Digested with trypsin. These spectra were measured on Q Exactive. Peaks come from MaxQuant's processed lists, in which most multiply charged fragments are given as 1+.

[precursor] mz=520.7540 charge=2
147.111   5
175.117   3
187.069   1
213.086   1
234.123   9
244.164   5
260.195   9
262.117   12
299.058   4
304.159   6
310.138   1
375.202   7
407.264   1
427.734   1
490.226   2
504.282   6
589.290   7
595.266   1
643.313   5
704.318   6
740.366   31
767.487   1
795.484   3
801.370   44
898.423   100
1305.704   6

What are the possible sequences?
1. AAPPDVGEER 0.99

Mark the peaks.
175.117 = y1, 187.069 = int GE, 213.086 = int PD, 304.159 = y2, 310.138 = int PPD, 490.226 = y4, 589.290 = y5, 595.266 = int PPDVGE, 704.318 = y6, 801.370 = y7, 898.423 = y8